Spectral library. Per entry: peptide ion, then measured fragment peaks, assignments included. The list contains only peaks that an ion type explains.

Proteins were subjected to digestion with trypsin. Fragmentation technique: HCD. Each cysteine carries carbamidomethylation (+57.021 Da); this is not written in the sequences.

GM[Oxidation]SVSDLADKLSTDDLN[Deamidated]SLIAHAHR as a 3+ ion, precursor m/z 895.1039
110.07 88 imm. H
175.12 407 y1
187.11 163 internal SV
201.12 180 internal LS
205.06 494 b2
228.10 174 b3-64
229.12 86 internal DL
244.13 92 internal DK
274.09 467 b3-18
292.10 400 b3
312.18 225 y2
316.15 85 internal SDL
352.70 177 y6^2
373.15 271 b4-18
383.21 325 y3
417.20 83 internal LSTD
452.76 339 y8^2
510.27 406 y9^2
520.28 392 y4
566.81 232 y10^2
591.31 859 y5
704.40 500 y6
817.48 330 y7
832.42 79 y15^2
904.51 836 y8
953.98 147 y17^2
989.50 183 y18^2
1002.51 322 y9-17
1019.54 999 y9
1046.04 87 y19^2
1046.55 148 y19^2 isotope
1132.61 209 y10
1133.62 221 y10 isotope
1138.07 84 y21-18^2
1147.07 372 y21^2
1231.62 214 y23-17^2
1240.12 89 y23^2
1240.62 246 y23^2 isotope
1247.65 170 y11
1362.66 171 y12
1550.74 184 y14
Conf.: firm